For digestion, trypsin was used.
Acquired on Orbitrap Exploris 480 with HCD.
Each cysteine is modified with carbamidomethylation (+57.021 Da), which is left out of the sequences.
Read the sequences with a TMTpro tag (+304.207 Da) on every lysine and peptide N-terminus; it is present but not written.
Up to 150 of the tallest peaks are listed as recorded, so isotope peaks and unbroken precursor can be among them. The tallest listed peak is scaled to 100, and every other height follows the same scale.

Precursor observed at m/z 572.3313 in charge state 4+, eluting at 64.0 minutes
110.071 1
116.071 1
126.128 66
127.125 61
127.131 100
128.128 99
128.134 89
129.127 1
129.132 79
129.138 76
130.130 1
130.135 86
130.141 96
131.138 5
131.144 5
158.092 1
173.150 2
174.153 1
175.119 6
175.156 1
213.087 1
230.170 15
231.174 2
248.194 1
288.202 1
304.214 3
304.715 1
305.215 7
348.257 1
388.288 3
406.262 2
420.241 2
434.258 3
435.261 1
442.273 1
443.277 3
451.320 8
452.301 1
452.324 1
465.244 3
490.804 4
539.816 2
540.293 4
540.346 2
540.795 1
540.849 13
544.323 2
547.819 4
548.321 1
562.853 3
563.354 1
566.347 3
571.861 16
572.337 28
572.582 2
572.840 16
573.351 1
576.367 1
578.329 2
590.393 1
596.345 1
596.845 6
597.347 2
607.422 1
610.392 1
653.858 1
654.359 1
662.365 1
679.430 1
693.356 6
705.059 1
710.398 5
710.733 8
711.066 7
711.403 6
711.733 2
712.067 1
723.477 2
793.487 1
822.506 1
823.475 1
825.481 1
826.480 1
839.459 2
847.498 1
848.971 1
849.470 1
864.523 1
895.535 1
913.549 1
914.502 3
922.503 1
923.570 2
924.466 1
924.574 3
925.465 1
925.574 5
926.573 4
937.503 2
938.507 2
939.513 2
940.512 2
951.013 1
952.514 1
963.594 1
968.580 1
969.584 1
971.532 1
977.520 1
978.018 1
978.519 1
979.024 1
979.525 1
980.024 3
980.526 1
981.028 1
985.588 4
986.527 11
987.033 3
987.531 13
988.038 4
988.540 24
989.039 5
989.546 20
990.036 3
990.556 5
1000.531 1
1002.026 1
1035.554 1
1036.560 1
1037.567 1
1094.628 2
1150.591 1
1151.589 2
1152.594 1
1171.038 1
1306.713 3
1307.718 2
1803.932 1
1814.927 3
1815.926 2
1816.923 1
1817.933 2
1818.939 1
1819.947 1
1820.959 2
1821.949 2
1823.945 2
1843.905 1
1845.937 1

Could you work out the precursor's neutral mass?
2285.296 Da, found by subtracting 1.00728 from the m/z and multiplying the difference by 4.

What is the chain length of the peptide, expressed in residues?
Number of residues: 12.

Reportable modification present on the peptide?
No, nothing to report.

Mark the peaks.
175.119,y1 +R
607.422,y2 +K
304.214,y2++
793.487,y4 +GE
864.523,y5 +A
963.594,y6 +V
1094.628,y7 +M
547.819,y7++
1306.713,y9 +PD
653.858,y9++
434.258,b1 +E
490.804,b3++ +KN
596.845,b5++ +PD
662.365,b6++ +M
158.092,y1-NH3
590.393,y2-NH3
847.498,y5-NH3
406.262,a1
305.215,intact tag
126.128,tag reporter
127.125,tag reporter
127.131,tag reporter
128.128,tag reporter
128.134,tag reporter
129.127,tag reporter
129.132,tag reporter
129.138,tag reporter
130.130,tag reporter
130.135,tag reporter
130.141,tag reporter
131.138,tag reporter
131.144,tag reporter
304.715,y2++ iso1
435.261,b1 iso1
548.321,y7++ iso1
597.347,b5++ iso1
654.359,y9++ iso1
1307.718,y9 iso1

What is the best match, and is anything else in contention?
EKNPDMVAGEKR
Match confidence: high, 99%

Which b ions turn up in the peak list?
b1, b3, b5 and b6.

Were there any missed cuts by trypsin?
It contains 2, located after K2 and K11.